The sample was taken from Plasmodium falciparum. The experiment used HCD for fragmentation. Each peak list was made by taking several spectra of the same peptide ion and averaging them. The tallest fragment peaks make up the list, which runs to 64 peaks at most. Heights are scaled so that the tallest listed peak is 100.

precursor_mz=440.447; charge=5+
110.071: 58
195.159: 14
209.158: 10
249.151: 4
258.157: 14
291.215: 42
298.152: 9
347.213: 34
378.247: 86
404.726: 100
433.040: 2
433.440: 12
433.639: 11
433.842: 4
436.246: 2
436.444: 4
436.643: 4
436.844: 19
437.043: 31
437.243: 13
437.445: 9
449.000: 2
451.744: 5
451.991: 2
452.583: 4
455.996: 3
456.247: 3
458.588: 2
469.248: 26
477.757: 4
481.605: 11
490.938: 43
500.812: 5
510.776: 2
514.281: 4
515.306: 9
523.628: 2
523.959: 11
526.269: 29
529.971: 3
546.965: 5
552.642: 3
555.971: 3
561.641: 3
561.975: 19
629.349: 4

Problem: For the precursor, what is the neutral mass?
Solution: By the relation M = (m/z − 1.00728) × 5, M is 2197.199 Da.

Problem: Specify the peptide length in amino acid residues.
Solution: It has 13 residues.

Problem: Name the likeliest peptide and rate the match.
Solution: {"(itraq4)-K(itraq4)FEDENFK(itraq4)VNHSK(itraq4)": 0.99}

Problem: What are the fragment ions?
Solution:
- 291.22: y1
- 378.25: y2
- 515.31: y3
- 258.16: y3 2+
- 629.35: y4
- 500.81: y6 2+
- 209.16: b1 2+
- 347.21: b3 2+
- 404.73: b4 2+
- 469.25: b5 2+
- 526.27: b6 2+
- 490.94: b8 3+
- 523.96: b9 3+
- 561.98: b10 3+
- 249.15: y3-H2O 2+
- 436.84: p-H2O 5+
- 437.04: p-NH3 5+
- 110.07: H immonium
- 437.24: p-NH3 5+ M+1
- 437.45: p-NH3 5+ M+2

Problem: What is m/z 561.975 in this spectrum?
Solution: The peak at m/z 561.975 is the ion b10 3+, which here means the first 10 residues (KFEDENFKVN), charge 3+.